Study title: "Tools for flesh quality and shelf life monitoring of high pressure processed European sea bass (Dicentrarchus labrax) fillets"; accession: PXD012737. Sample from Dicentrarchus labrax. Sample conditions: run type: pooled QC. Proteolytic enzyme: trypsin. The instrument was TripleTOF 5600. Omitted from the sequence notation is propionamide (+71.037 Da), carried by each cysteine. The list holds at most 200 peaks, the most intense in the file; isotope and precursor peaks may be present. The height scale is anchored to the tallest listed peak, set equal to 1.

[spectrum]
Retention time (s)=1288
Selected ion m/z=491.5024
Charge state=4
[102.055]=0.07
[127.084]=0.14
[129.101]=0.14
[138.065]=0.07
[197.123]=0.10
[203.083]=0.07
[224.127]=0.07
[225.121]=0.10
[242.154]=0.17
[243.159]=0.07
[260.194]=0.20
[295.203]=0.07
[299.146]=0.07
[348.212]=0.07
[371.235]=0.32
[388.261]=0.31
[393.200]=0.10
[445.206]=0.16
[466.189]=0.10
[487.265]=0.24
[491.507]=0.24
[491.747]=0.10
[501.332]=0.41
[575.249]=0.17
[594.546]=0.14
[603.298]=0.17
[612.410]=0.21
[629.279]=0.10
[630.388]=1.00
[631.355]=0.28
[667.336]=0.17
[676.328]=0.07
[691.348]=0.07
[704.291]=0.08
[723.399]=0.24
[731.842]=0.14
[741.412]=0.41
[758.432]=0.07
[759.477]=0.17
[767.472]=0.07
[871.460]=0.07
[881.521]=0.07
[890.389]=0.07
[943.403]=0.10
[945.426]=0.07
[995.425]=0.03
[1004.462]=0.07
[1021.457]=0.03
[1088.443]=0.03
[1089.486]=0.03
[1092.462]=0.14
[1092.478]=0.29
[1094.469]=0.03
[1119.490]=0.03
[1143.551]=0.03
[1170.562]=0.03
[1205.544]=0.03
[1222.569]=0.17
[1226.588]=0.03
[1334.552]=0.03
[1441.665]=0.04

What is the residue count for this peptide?
A total of 16 residues.

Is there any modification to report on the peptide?
No modification to report.

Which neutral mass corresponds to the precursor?
Using (m/z − 1.00728) × 4, the mass is 1961.980 Da.

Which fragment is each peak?
mz,ion
260.194,y2
388.261,y3
501.332,y4
630.388,y5
758.432,y6
203.083,b2
575.249,b5
704.291,b6
1092.478,b9
1205.544,b10
445.206,b11³⁺
731.842,b12²⁺
129.101,y1-H2O
371.235,y3-NH3
741.412,y6-NH3
945.426,b8-H2O
102.055,imm(E)

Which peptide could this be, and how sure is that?
1. AMKDEEKMELQEIQLK, very strong

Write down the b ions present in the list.
b2, b5, b6, b9, b10, b11 and b12.

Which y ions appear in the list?
y2, y3, y4, y5 and y6.

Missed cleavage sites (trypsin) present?
The chain stayed uncut after K3 and K7, which makes 2.